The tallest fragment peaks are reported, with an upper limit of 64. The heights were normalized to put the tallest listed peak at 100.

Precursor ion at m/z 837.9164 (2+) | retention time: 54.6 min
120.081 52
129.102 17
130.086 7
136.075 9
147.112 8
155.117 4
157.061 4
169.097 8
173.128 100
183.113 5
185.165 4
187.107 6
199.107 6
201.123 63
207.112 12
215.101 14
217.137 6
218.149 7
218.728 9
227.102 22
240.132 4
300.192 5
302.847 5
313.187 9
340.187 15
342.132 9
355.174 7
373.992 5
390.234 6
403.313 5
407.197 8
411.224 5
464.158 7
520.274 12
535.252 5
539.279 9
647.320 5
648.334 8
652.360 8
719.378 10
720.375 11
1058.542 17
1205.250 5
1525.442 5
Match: SLVDSDPEIAQIMEK (0.99)
Mass error: +0.0 ppm
Measured neutral mass: 1673.818 Da
Order taken from the database: S1-L2, D4-D6, P7-I9, M13-E14
Fragment annotation: 147.112 -> y1 | 407.197 -> y3 | 520.274 -> y4 | 648.334 -> y5 | 719.378 -> y6 | 1058.542 -> y9 | 201.123 -> b2 | 300.192 -> b3 | 129.102 -> y1-H2O | 130.086 -> y1-NH3 | 183.113 -> b2-H2O | 173.128 -> a2 | 187.107 -> internal VD-CO | 199.107 -> internal PE-CO | 215.101 -> internal VD | 227.102 -> internal PE | 313.187 -> internal IAQ | 340.187 -> internal PEI | 342.132 -> internal DPE | 411.224 -> internal PEIA | 539.279 -> internal PEIAQ

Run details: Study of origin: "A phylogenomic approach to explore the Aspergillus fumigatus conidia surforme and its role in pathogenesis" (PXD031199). Sample details: material: conidial surface peptides (trypsin shaving); medium: potato dextrose agar. Enzyme: trypsin. Run on Q Exactive HF.